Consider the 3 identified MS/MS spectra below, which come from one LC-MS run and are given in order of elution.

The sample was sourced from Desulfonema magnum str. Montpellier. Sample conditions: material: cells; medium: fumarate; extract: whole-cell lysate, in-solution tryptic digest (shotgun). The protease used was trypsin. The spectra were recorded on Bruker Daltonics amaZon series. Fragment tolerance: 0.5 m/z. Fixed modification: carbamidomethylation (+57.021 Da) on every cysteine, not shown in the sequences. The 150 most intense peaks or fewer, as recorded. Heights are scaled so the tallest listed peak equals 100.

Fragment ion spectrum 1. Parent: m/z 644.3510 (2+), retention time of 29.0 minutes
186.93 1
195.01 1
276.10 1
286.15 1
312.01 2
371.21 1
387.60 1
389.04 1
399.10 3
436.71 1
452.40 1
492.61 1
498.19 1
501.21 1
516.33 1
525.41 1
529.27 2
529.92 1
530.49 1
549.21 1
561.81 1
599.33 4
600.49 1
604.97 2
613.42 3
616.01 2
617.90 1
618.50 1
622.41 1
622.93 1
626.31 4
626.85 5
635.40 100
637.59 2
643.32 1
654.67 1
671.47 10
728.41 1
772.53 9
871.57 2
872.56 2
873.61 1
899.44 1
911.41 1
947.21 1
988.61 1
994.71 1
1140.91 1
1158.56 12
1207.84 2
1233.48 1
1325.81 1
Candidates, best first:
* ETGEVTPGKLEK - 90%
Formula: C55H94N14O21
Precursor mass error: +12.1 ppm
Explained intensity: 71%
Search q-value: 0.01
Protein's organism: Desulfonema magnum
Marked peaks:
b(4)-H2O: 399.10
y(10) 2+: 529.27
b(6)-H2O: 599.33
b(6)-H2O isotope: 600.49
precursor-H2O 2+: 635.40
y(6): 671.47
y(7): 772.53
y(11): 1158.56

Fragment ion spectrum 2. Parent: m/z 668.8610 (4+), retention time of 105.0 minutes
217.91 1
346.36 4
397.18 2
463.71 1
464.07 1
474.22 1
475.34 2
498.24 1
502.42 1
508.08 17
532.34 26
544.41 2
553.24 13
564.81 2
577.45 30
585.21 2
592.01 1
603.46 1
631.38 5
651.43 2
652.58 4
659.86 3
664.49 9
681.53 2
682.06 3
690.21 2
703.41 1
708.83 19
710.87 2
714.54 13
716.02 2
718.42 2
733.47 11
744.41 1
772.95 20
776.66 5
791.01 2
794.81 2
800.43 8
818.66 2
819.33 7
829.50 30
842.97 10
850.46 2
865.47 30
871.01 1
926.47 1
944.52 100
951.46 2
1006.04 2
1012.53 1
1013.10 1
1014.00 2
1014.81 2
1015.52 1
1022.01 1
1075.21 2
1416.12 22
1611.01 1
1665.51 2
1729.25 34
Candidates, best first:
* KVASVEIPVHAAGDLGIAPESVGEAGAK - 90%
Formula: C117H194N32O39
Precursor mass error: -1.2 ppm
Explained intensity: 80%
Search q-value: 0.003
Protein's organism: Desulfonema magnum
Marked peaks:
y(4): 346.36
y(5): 475.34
y(11) 2+: 508.08
y(6): 532.34
y(12) 2+: 564.81
b(18) 3+: 577.45
y(7): 631.38
b(20) 3+: 652.58
precursor-H2O 4+: 664.49
b(22)-H2O 3+ or b(22)-NH3 3+: 708.83
b(22) 3+: 714.54
y(8): 718.42
b(23) 3+: 733.47
b(16) 2+: 772.95
b(24) 3+: 776.66
b(25) 3+: 800.43
b(26) 3+: 819.33
b(17) 2+ or y(9)-H2O: 829.50
b(27) 3+ or y(27)-H2O 3+: 842.97
b(18) 2+: 865.47
y(10): 944.52
b(18): 1729.25

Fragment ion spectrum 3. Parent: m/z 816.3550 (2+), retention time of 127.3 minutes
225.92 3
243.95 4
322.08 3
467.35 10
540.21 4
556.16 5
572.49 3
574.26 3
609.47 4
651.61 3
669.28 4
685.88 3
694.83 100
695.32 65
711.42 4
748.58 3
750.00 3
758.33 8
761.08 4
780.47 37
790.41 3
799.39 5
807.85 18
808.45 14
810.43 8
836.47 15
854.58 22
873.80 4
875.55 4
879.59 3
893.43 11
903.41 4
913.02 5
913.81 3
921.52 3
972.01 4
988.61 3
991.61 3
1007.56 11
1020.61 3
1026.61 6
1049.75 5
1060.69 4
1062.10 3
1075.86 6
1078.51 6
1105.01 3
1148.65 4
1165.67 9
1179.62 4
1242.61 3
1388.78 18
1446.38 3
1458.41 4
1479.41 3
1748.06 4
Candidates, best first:
* DQPCAWYMIYER - 90%
Formula: C73H102N18O21S2
Precursor mass error: +2.8 ppm
Explained intensity: 35%
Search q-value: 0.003
Protein's organism: Desulfonema magnum
Marked peaks:
y(3): 467.35
b(5): 572.49
y(10) 2+: 694.83
y(5): 711.42
b(6): 758.33
a(7): 893.43
b(7)-H2O: 903.41
b(7): 921.52
y(7): 1060.69
b(9)-NH3: 1148.65
b(9): 1165.67
y(10): 1388.78